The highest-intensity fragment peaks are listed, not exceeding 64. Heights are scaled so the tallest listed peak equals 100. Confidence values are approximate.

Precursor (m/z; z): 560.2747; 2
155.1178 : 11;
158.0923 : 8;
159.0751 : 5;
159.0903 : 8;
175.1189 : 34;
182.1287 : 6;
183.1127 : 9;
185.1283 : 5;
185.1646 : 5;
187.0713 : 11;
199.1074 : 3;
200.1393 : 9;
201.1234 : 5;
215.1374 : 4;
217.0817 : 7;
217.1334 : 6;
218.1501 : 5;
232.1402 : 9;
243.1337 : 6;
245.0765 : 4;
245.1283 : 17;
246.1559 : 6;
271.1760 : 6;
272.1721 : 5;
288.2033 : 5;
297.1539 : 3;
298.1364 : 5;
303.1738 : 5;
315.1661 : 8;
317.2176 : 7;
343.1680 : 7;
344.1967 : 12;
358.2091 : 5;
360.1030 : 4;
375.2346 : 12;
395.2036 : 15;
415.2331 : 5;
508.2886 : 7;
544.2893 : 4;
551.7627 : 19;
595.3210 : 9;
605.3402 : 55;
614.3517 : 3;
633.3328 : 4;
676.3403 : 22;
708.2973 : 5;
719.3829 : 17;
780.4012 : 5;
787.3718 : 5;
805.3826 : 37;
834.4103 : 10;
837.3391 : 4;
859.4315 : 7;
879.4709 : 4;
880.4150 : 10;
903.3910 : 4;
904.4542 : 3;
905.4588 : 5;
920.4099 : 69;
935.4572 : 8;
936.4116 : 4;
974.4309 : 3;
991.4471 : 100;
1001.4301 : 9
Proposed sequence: KADEDWSLR
ID confidence: very strong
Modifications: none; Chemical formula: C48H74N14O17; Calculated monoisotopic mass: 1118.5356 Da; Protein match: Penicillin-binding protein 1A (mrca, Q5LQA6); Organism: Ruegeria pomeroyi; Stretches of unproven order: D5-W6
Peak identities: y1-NH3 158.0923, imm. W 159.0903, y1 175.1189, b2-H2O 182.1287, b2-NH3 183.1127, b2 200.1393, int(SL) 201.1234, int(DE-CO) 217.0817, int(DE) 245.0765, y2-NH3 271.1760, y2 288.2033, b3-H2O 297.1539, b3-NH3 298.1364, b3 315.1661, y3-NH3 358.2091, int(DED) 360.1030, y3 375.2346, y4-NH3 544.2893, prec-NH3++ 551.7627, y5 676.3403, y6-H2O 787.3718, y6 805.3826, y7-NH3 903.3910, y7 920.4099, y8 991.4471
Apparently also in the isolation window: ADTDNPLYGR/2 at m/z 561.26, with b2 187.0713, y2 232.1402, y3 395.2036, y4 508.2886, y5 605.3402, y6 719.3829, y7 834.4103, y8 935.4572

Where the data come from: The study covers Alteromonas macleodii and Ruegeria pomeroyi DSS-3. Sample details: strain: DSS-3; material: cells; medium: glucose + acetate. Digested with trypsin. Measurements were performed with Orbitrap Fusion as the instrument.